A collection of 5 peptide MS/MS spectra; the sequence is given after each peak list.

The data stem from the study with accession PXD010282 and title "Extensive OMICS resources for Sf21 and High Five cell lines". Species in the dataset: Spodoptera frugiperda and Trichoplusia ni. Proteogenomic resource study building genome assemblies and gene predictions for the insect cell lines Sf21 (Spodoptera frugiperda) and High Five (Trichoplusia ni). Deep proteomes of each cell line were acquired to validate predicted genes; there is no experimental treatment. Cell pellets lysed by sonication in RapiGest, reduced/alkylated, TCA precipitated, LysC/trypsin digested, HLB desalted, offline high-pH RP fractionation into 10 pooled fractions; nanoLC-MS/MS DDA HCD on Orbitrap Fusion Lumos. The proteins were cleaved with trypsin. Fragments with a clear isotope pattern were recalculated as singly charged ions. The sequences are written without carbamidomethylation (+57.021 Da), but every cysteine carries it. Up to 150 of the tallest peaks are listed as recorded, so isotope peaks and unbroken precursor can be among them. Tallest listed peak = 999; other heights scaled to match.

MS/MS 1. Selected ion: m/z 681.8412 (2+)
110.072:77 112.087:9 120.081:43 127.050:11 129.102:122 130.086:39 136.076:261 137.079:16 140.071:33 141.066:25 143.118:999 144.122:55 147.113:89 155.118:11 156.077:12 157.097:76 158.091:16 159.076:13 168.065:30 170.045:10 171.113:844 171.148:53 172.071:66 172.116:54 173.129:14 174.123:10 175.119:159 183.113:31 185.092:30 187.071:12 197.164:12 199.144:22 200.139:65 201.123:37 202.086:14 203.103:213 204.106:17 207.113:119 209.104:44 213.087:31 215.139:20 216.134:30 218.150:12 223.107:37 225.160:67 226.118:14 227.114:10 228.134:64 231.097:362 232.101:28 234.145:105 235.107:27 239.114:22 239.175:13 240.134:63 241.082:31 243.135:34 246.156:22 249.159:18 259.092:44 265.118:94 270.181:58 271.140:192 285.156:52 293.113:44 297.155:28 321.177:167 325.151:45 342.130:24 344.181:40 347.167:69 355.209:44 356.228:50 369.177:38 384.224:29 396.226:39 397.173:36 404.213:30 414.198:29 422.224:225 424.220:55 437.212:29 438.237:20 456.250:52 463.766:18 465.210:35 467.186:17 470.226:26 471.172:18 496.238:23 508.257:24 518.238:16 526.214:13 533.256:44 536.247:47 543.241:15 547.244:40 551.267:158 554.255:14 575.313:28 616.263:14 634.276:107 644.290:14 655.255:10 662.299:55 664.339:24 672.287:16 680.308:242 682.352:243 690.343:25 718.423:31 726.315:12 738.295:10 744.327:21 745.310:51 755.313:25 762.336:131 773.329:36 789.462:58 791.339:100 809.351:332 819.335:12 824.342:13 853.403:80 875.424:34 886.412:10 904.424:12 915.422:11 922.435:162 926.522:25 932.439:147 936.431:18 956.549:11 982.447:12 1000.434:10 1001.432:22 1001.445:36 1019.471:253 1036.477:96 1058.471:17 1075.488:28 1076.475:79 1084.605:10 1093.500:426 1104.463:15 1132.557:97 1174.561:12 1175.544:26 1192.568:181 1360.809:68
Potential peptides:
* AVVGNLEEETSSK	very strong, 99%
Theoretical neutral mass: 1361.6674 Da; Explained intensity: 58%; From protein: SWI/SNF-related matrix-associated actin-dependent regulator of chromatin subfamily E member 1 isoform X1 (LOC118271116, A0A9R0EWJ1); Location: 224-236
Peak annotations: 129.10 y1-H2O, 130.09 y1-NH3, 143.12 a2, 144.12 a2 13C, 147.11 y1, 157.10 int VG, 171.11 b2, 171.15 int VV-CO, 172.07 int GN, 172.12 b2 13C, 199.14 int VV, 200.14 int NL-CO, 203.10 int ET-CO, 204.11 int ET-CO 13C, 213.09 int ET-H2O, 215.14 int LE-CO, 216.13 y2-H2O, 228.13 int NL, 231.10 int ET, 232.10 int ET 13C, 234.15 y2, 241.08 int EE-H2O, 243.14 int LE, 259.09 int EE, 270.18 b3, 271.14 int VGN, 285.16 int GNL, 321.18 y3, 384.22 int VGNL, 404.21 y4-H2O, 414.20 int GNLE, 422.22 y4, 424.22 b5-NH3, 533.26 y5-H2O, 551.27 y5, 662.30 y6-H2O, 791.34 y7-H2O, 809.35 y7, 904.42 y8-H2O, 922.44 y8, 1036.48 y9, 1075.49 y10-H2O, 1076.48 y10-NH3, 1093.50 y10, 1174.56 y11-H2O, 1175.54 y11-NH3, 1192.57 y11

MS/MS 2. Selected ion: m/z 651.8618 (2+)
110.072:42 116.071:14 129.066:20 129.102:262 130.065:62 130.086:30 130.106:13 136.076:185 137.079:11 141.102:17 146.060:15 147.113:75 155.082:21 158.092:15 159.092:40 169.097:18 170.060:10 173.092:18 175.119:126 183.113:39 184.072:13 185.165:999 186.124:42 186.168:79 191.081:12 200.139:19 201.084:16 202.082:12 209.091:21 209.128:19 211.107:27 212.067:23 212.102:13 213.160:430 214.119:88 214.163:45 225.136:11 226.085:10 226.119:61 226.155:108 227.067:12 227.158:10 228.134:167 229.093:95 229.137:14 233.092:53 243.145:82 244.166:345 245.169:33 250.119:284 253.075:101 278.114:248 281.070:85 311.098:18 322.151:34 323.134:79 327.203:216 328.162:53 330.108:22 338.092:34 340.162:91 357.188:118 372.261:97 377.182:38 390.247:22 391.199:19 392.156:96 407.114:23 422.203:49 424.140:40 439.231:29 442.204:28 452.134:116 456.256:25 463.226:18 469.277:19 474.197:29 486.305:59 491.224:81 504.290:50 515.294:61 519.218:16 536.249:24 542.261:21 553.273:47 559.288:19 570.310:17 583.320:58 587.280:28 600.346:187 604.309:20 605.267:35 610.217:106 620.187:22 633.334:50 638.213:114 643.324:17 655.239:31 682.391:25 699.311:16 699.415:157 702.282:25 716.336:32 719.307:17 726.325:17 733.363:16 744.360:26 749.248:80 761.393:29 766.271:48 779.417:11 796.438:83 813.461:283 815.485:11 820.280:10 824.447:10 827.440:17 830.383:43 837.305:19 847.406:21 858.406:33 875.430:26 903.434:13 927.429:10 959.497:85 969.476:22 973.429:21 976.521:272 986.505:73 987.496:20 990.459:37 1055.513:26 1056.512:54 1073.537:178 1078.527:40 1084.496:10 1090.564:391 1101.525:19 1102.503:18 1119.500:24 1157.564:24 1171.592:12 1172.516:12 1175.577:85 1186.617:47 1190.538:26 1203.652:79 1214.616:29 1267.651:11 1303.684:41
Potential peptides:
* VLNYNVNNKPK	very strong, 99%
Theoretical neutral mass: 1301.7092 Da; Explained intensity: 66%; From protein: Bis(5'-nucleosyl)-tetraphosphatase [asymmetrical] (LOC118265946, A0A2H1WF52); Location: 74-84
Peak annotations: 129.10 y1-H2O, 130.09 y1-NH3, 130.11 y1-H2O 13C, 136.08 immonium Y, 137.08 immonium Y 13C, 147.11 y1, 185.17 a2, 186.12 int NV-CO, 186.17 a2 13C, 200.14 int LN-CO, 213.16 b2, 214.12 int NV, 214.16 b2 13C, 226.16 y2-H2O, 227.16 y2-H2O 13C, 228.13 int LN, 229.09 int NN, 229.14 int LN 13C, 243.15 int NK, 244.17 y2, 245.17 y2 13C, 250.12 int NY-CO, 278.11 int NY, 327.20 b3, 328.16 int NVN, 357.19 int NNK, 372.26 y3, 377.18 int YNV, 391.20 int LNY, 392.16 int NYN, 442.20 int NVNN, 456.26 int VNNK, 469.28 y4-NH3, 486.31 y4, 491.22 int NYNV, 583.32 y5-NH3, 587.28 b5-NH3, 600.35 y5, 604.31 b5, 682.39 y6-NH3, 699.42 y6, 796.44 y7-NH3, 813.46 y7, 959.50 y8-NH3, 976.52 y8, 1073.54 y9-NH3, 1090.56 y9, 1186.62 y10-NH3, 1203.65 y10

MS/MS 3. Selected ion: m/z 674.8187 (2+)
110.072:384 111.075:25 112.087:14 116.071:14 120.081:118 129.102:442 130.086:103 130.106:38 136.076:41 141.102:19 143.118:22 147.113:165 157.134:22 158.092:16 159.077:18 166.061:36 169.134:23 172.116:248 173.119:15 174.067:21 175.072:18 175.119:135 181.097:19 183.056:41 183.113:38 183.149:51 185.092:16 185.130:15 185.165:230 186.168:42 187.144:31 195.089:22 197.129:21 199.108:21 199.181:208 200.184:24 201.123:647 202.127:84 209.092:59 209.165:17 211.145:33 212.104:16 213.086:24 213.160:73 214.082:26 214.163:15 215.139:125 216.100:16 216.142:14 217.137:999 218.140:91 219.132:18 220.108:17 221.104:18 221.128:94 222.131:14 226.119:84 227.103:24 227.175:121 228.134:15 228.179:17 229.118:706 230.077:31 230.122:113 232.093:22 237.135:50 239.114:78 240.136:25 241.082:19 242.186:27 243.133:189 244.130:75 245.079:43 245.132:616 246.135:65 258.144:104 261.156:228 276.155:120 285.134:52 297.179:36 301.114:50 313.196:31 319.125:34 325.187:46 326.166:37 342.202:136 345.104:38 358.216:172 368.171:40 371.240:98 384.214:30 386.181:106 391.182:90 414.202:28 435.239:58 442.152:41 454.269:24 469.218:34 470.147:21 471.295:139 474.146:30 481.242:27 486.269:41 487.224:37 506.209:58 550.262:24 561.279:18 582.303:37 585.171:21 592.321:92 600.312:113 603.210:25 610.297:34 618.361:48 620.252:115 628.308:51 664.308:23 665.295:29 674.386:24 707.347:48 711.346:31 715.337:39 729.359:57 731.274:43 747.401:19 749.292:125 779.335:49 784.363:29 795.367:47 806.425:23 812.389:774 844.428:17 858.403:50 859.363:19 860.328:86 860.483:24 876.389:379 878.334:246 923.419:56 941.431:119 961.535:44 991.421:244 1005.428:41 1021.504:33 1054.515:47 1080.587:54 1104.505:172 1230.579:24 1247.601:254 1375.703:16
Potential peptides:
* MLLLEENDDEK	very strong, 99%
Theoretical neutral mass: 1347.6228 Da; Explained intensity: 33%
Peak annotations: 129.10 y1-H2O, 130.09 y1-NH3, 130.11 y1-H2O 13C, 147.11 y1, 217.14 a2, 218.14 a2 13C, 245.13 b2, 246.14 b2 13C, 258.14 y2-H2O, 276.16 y2, 345.10 int NDD, 358.22 b3, 391.18 y3, 471.30 b4, 474.15 int ENDD, 506.21 y4, 620.25 y5, 749.29 y6, 860.33 y7-H2O, 878.33 y7, 941.43 b8-NH3, 991.42 y8, 1104.51 y9

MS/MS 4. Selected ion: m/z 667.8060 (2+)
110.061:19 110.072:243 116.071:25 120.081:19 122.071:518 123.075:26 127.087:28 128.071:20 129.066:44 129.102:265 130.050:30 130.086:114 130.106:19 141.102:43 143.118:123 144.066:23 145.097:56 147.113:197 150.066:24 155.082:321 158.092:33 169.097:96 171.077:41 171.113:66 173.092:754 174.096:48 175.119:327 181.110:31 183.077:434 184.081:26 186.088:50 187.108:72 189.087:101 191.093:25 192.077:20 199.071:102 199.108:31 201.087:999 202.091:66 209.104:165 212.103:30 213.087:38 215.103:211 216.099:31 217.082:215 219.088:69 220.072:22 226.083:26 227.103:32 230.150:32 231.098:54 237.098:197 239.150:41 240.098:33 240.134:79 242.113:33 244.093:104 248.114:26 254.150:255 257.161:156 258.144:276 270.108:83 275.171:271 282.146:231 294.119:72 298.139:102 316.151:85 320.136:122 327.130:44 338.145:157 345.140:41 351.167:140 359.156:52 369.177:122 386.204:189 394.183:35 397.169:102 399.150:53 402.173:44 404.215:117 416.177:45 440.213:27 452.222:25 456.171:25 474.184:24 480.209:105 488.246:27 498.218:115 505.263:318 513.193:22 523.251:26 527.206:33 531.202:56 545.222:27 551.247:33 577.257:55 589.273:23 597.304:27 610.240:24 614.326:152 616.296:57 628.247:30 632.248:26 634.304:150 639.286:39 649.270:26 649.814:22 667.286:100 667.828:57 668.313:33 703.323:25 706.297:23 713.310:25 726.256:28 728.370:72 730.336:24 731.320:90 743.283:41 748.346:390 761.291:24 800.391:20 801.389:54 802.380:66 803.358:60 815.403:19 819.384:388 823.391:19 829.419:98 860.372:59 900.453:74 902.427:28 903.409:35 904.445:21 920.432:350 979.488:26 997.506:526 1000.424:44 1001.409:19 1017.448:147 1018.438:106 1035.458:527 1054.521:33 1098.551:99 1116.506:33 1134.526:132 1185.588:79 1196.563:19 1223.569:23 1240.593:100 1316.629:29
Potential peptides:
* EAVDTANETEQK	very strong, 99%
Theoretical neutral mass: 1333.5998 Da; Explained intensity: 57%
Peak annotations: 129.10 y1-H2O, 130.09 y1-NH3, 130.11 y1-H2O 13C, 143.12 int AV-CO, 147.11 y1, 158.09 int AN-CO, 171.11 int AV, 173.09 a2, 174.10 a2 13C, 183.08 b2-H2O, 184.08 b2-H2O 13C, 186.09 int AN, 187.11 int VD-CO, 189.09 int DT-CO, 199.07 int DT-H2O, 201.09 b2, 202.09 b2 13C, 213.09 int ET-H2O, 215.10 int VD, 216.10 int NE-CO, 217.08 int DT, 226.08 int NE-H2O, 231.10 int ET, 244.09 int NE, 257.16 y2-H2O, 258.14 y2-NH3, 275.17 y2, 282.15 b3-H2O, 298.14 int VDT-H2O, 316.15 int VDT, 327.13 int NET-H2O, 345.14 int NET, 359.16 int TEQ, 386.20 y3-H2O, 397.17 b4-H2O, 404.22 y3, 416.18 int TANE, 474.18 int NETE, 498.22 b5-H2O, 505.26 y4, 616.30 y5-H2O, 634.30 y5, 730.34 y6-H2O, 731.32 y6-NH3, 748.35 y6, 819.38 y7, 902.43 y8-H2O, 903.41 y8-NH3, 920.43 y8, 1017.45 y9-H2O, 1018.44 y9-NH3, 1035.46 y9, 1116.51 y10-H2O, 1134.53 y10

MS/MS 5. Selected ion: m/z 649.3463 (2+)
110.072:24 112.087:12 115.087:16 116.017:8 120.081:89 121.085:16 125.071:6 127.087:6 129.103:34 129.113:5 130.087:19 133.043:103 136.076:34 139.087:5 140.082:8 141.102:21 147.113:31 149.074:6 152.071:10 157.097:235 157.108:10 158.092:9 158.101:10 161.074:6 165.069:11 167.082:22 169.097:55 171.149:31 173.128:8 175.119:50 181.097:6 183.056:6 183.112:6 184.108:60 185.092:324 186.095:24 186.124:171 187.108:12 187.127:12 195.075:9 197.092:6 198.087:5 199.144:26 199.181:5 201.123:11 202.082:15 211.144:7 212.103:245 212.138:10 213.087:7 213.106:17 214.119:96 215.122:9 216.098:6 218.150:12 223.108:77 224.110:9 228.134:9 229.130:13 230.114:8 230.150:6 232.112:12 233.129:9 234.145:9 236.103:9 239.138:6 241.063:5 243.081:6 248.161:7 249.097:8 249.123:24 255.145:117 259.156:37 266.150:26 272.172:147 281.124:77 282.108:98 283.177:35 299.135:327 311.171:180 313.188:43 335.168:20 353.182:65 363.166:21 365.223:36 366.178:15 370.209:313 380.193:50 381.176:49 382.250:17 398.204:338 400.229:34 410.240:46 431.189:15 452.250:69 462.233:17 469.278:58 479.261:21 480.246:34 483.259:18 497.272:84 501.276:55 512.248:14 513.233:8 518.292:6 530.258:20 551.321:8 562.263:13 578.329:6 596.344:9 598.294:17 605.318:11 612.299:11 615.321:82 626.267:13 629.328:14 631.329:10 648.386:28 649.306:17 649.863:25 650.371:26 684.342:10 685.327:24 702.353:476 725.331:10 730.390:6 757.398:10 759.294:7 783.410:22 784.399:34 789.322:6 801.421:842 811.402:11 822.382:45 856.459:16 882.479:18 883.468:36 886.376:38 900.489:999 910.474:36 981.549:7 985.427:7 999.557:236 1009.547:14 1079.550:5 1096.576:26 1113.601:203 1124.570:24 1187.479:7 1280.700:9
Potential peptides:
* SPNVVVSNTQPR	very strong, 99%
Theoretical neutral mass: 1296.6786 Da; Explained intensity: 80%
Peak annotations: 112.09 immonium R-NH3, 129.11 immonium R, 157.10 a2, 157.11 y1-H2O, 158.09 y1-NH3, 158.10 a2 13C, 167.08 b2-H2O, 169.10 int VS-H2O, 171.15 int VV-CO, 175.12 y1, 184.11 int PN-CO, 185.09 b2, 186.10 b2 13C, 186.12 int NV-CO, 187.11 int VS, 187.13 int NV-CO 13C, 198.09 int NT-H2O, 199.14 int VV, 202.08 int SN, 212.10 int PN, 213.11 int PN 13C, 214.12 int NV, 215.12 int NV 13C, 216.10 int NT, 230.11 int TQ, 255.15 y2-NH3, 272.17 y2, 281.12 b3-H2O, 282.11 b3-NH3, 299.14 b3, 311.17 int PNV, 313.19 int NVV, 370.21 a4, 380.19 b4-H2O, 381.18 b4-NH3, 398.20 b4, 400.23 y3, 410.24 int PNVV, 431.19 int SNTQ, 469.28 a5, 479.26 b5-H2O, 480.25 b5-NH3, 497.27 b5, 501.28 y4, 578.33 b6-H2O, 596.34 b6, 598.29 y5-NH3, 615.32 y5, 684.34 y6-H2O, 685.33 y6-NH3, 702.35 y6, 783.41 y7-H2O, 784.40 y7-NH3, 801.42 y7, 882.48 y8-H2O, 883.47 y8-NH3, 900.49 y8, 981.55 y9-H2O, 999.56 y9, 1096.58 y10-NH3, 1113.60 y10